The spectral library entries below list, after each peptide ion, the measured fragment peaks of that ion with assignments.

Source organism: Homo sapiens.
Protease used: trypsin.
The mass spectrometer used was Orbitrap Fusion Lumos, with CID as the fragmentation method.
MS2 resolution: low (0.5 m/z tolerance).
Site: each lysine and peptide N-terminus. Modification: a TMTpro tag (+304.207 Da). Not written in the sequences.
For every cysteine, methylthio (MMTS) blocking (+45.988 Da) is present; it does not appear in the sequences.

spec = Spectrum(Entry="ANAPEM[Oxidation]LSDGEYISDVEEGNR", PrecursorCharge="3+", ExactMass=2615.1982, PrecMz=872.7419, peaks=[(856.65,100,"b13++"),(854.53,82),(800.03,80,"b12++"),(905.36,73,"y8"),(1007.12,52,"b16++"),(860.85,51),(863.96,50),(718.53,50,"b11++"),(839.65,50),(851.69,49),(840.58,45),(818.40,41,"y7"),(855.44,39),(850.73,38),(561.32,38,"b3"),(1018.50,37,"y9"),(845.92,34),(604.26,34,"y5"),(828.06,31),(819.34,31),(801.06,30),(1047.54,30,"b7"),(836.55,28),(848.58,27),(823.63,27),(863.28,27),(451.36,26),(1071.70,25,"b17++"),(1019.55,25,"y9 isotope"),(847.54,25,"b13-H2O++"),(844.15,24),(1222.20,24),(837.39,23),(857.91,23),(833.51,23),(1181.55,23,"y10"),(906.41,22,"y8 isotope"),(852.89,22),(822.54,22),(900.12,22,"b14++"),(843.54,22),(859.59,22),(849.73,21),(475.25,20,"y4"),(709.45,19,"b11-H2O++"),(832.55,19),(787.43,19,"b5"),(508.36,18),(888.42,17),(834.41,17),(835.47,17),(814.78,17),(957.58,16,"b15++"),(791.27,16),(811.02,16),(828.96,16),(858.79,16),(841.60,16),(779.58,16),(1221.44,15),(861.84,15),(637.31,15),(831.58,15),(1135.72,14)])
Assignment confidence: firm

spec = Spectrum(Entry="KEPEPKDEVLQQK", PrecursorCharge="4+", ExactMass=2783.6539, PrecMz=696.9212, peaks=[(877.08,100),(875.83,76),(579.63,68,"y2"),(736.22,53,"b11+++"),(960.99,47),(878.11,40),(847.15,40,"y9++"),(546.83,36,"b4++"),(960.07,36,"y11++"),(679.27,34),(433.76,31,"b2++"),(451.27,27,"y1"),(580.44,26,"y2 isotope"),(778.94,20,"b12+++"),(852.59,19),(870.53,19),(420.30,19),(687.73,17),(871.57,14),(1048.48,14,"y6"),(820.53,13,"y4"),(655.79,13,"b9+++"),(669.32,13),(690.41,11,"y3-NH3"),(707.58,11,"y3"),(847.89,11),(684.29,11),(646.60,10),(1049.62,10,"y6 isotope"),(562.19,10),(1238.87,9),(547.57,9),(582.29,8,"y7++"),(607.72,8),(742.71,8),(799.38,8),(963.34,8),(853.42,8),(747.20,7),(758.41,7),(787.30,7),(667.08,7),(640.60,7),(610.19,7),(550.99,7),(452.24,7,"y1 isotope"),(1039.51,7),(1163.50,7,"y7"),(679.98,6),(1233.59,6),(645.62,6),(865.72,6),(1031.53,6),(434.67,6),(369.37,6,"b1++"),(597.97,6),(1231.45,6),(672.62,6),(661.34,5),(419.47,5),(959.25,5),(688.67,5),(1040.18,5),(624.30,5)])
Assignment confidence: firm

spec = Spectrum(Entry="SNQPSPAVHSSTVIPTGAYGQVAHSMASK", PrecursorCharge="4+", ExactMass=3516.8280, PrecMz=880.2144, peaks=[(906.08,100),(905.20,100,"y15++"),(855.59,84,"b14++"),(856.57,67),(740.60,46,"y4"),(871.85,46),(799.16,43,"b13++"),(962.50,43,"y26+++"),(790.19,37),(1105.79,37),(961.75,36,"y16++"),(1149.60,34),(848.90,34),(612.03,31,"b9++"),(1086.55,31),(1012.19,30),(800.04,29),(963.18,26),(1085.59,23,"b8"),(741.60,21,"y4 isotope"),(818.38,21,"b5"),(1148.85,20,"y20++"),(812.35,18),(964.63,18,"y6"),(1120.86,18),(655.51,18,"b10++"),(806.35,17),(1062.03,17,"y18++"),(1122.28,17),(790.93,17),(634.33,17,"b3"),(1217.79,17),(857.52,16),(896.55,16),(927.55,15),(867.11,14),(845.27,14),(994.90,14),(907.12,13),(901.71,13),(847.15,12),(538.39,12,"y2"),(827.49,12,"y5"),(828.64,12),(869.30,11),(965.53,11,"y6 isotope"),(451.34,11,"y1"),(832.04,11),(1001.26,11),(986.44,11,"b7"),(609.35,11,"y3"),(1279.00,10),(750.16,10),(1036.50,10),(727.47,10),(1240.76,10),(1018.57,10,"b18++ or y7-NH3"),(656.54,10),(848.10,9),(1087.60,9),(897.53,9),(895.66,9),(786.04,9),(699.47,9)])
Assignment confidence: firm

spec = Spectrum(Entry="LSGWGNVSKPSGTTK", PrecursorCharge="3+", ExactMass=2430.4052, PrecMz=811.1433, peaks=[(1136.32,100),(769.52,97,"b9++"),(1139.28,94),(894.49,88,"y6"),(1138.43,61),(745.69,51),(772.07,49),(895.42,31,"y6 isotope"),(734.42,31),(1137.40,31),(760.54,30,"b9-H2O++"),(1007.75,27,"y14++"),(740.21,25),(653.38,24,"y3"),(844.52,21),(843.72,21),(746.41,21),(842.60,19,"y11++"),(1101.47,18),(1129.91,14),(707.41,14,"y8++"),(1018.57,13,"b7"),(805.20,13),(755.41,12),(940.61,12,"b13++"),(1135.51,12),(777.99,11),(1105.61,11,"b8"),(418.26,11,"b1"),(748.40,11,"b4"),(663.93,10,"y7++"),(887.63,10),(1128.02,9),(861.66,9,"b11++"),(1127.22,9),(941.53,9),(876.51,8,"y6-H2O"),(799.03,8),(1064.06,8),(710.38,7,"y4"),(757.14,7,"y9++"),(770.38,7),(919.52,7,"b6"),(893.69,7),(451.34,7,"y1"),(795.50,6),(779.05,6),(1121.49,6),(552.38,6,"y2"),(709.73,6),(1120.50,6),(603.73,6),(991.13,6,"b14++"),(706.75,6),(1140.00,6),(1008.55,6),(964.19,6,"y13++"),(1150.73,5),(762.37,5),(505.33,5,"b2"),(1093.14,5),(1102.42,5),(896.36,5),(627.19,5)])
Assignment confidence: firm